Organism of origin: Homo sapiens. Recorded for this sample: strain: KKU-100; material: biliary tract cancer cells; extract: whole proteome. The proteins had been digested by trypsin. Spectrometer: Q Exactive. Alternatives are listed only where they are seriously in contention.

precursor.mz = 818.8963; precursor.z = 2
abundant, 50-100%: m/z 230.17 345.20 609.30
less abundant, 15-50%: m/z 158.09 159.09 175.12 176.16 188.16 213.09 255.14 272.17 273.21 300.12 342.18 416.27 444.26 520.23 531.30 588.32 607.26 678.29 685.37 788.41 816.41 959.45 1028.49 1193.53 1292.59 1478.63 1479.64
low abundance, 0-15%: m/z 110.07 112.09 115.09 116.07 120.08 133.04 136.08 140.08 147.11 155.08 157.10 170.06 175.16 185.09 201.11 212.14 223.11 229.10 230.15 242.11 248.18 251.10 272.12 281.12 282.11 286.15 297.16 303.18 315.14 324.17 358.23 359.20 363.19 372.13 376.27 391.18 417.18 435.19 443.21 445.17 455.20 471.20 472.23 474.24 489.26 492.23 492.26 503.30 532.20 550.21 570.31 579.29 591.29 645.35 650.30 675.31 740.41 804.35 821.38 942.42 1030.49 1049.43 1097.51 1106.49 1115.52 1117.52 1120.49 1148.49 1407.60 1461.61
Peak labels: {"y5": 609.30, "b1": 345.20, "intact tag": 230.17, "b6": 816.41, "y2-17": 255.14, "b4": 588.32, "y1": 175.12, "b2": 444.26, "a2": 416.27, "a6": 788.41, "y12": 1292.59, "b3": 531.30, "int PD": 213.09, "b8": 1028.49, "y2": 272.17, "y11": 1193.53, "int PDS": 300.12, "b5": 685.37, "y1-17": 158.09, "y3-17": 342.18, "imm Y": 136.08, "y7": 821.38, "y10": 1106.49, "int PDS-18": 282.11, "a3": 503.30, "y3": 359.20, "int PDSYS": 550.21, "imm R-17": 112.09, "int SY-28": 223.11, "int SGP": 242.11, "b4-18": 570.31, "int GP": 155.08, "int SP": 185.09, "int SYSP": 435.19, "b9": 1115.52, "y5-18": 591.29, "int SP-28": 157.10, "int PM": 229.10, "b9-18": 1097.51, "int SY": 251.10, "y7-17": 804.35, "int PM-28": 201.11}
Possible identities:
- (+229.16)-DVSGPMPDSYSPR, probability 99%
Modifications: a TMT 6/10/11-plex tag on the N-terminus | Elemental formula: C67[13C]4H110N17[15N]O24S | Monoisotopic mass: 1635.7766 Da | Cleavages seen: 11 of 12 | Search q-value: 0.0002 | Measured neutral mass: 1635.778 Da | Order not fixed by the main ion series: P7-D8